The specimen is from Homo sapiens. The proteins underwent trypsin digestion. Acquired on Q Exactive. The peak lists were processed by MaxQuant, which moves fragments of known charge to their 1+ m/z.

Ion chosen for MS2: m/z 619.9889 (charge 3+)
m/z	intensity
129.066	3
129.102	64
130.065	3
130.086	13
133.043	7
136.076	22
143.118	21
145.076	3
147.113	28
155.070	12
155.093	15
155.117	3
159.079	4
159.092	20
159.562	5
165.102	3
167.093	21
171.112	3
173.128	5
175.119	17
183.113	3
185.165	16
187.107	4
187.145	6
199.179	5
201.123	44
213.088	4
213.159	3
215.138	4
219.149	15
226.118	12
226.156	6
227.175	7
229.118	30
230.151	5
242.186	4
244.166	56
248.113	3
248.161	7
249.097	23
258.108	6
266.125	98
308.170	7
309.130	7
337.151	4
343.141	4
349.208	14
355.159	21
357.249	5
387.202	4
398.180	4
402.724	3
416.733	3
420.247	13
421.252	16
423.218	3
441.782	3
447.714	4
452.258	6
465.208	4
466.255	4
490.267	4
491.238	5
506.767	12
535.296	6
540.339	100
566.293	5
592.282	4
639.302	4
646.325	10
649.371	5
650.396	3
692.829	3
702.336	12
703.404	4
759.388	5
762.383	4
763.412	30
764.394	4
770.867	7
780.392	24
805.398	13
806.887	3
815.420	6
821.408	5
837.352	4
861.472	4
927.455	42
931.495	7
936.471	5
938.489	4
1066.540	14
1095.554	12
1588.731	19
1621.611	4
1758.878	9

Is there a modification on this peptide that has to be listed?
Yes, it carries carbamidomethylation on H5 and carbamidomethylation on C10.

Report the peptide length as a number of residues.
It has 16 residues.

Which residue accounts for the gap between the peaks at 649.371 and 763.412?
Taking the difference yields 114.041, in agreement with asparagine (N), residue mass 114.043.

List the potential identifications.
VELLH(+57.02)NPAFC(+57.02)SLATTK (prob. 90%)

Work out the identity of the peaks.
147.11: y1, 248.16: y2, 349.21: y3, 420.25: y4, 780.39: y7, 927.46: y8, 1095.55: y10, 702.34: y12++, 815.42: y14++, 1758.88: y15, 229.12: b2, 649.37: b5, 763.41: b6, 931.50: b8, 466.26: b8++, 129.10: y1-H2O, 130.09: y1-NH3, 230.15: y2-H2O, 762.38: y7-H2O, 491.24: y9-NH3++, 201.12: a2, 421.25: internal LLH(+57.02), 535.30: internal LLH(+57.02)N, 133.04: C(cam) immonium

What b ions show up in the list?
b2, b5, b6 and b8.

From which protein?
Complement C3 (C3, P01024), residues 864 to 879.